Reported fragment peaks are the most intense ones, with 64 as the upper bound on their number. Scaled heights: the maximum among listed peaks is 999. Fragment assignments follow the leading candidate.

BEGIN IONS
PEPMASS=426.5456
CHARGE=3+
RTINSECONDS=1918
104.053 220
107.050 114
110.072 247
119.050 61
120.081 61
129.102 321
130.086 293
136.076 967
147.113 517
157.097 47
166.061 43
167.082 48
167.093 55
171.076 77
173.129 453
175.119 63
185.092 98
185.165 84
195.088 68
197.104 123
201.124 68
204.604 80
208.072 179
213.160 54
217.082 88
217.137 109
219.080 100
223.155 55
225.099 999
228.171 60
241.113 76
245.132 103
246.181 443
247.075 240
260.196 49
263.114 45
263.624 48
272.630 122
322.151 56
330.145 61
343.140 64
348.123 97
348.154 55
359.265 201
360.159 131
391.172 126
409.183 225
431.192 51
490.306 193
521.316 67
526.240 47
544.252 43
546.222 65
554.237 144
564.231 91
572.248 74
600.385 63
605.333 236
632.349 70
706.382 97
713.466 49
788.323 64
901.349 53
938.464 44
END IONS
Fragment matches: 147.113 y_1 +K; 246.181 y_2 +V; 359.265 y_3 +I; 490.306 y_4 +M; 605.333 y_5 +D; 706.382 y_6 +T; 225.099 b_2 +SH; 322.151 b_3 +P; 409.183 b_4 +S; 572.248 b_5 +Y; 788.323 b_7 +TD; 129.102 y_1-H2O; 130.086 y_1-NH3; 228.171 y_2-H2O; 938.464 y_8-H2O; 391.172 b_4-H2O; 554.237 b_5-H2O; 901.349 b_8-H2O; 197.104 a_2; 544.252 a_5; 157.097 internal-PS-CO; 167.082 internal-PS-H2O; 185.092 internal-PS; 185.165 internal-IV-CO; 213.160 internal-IV; 217.082 internal-TD; 217.137 internal-MI-CO; 219.080 internal-DM-CO; 245.132 internal-MI; 247.075 internal-DM; 330.145 internal-PSY-H2O; 348.123 internal-TDM; 348.154 internal-PSY; 360.159 internal-DMI; 564.231 internal-PSYTD; 104.053 imm M; 110.072 imm H; 136.076 imm Y
Best hit: SHPSYTDMIVK [99%]
Modifications: none; Chemical formula: C56H88N14O18S; Monoisotopic mass: 1276.6122 Da; Precursor mass error: +2.2 ppm; Bond coverage: 9 of 10

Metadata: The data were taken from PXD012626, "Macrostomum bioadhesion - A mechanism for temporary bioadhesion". Sample organism: Macrostomum lignano. The sample: strain: DV1; material: tail tissue; extract: deglycosylated. The enzyme used for digestion was trypsin. Spectra from Q Exactive, fragmentation method HCD.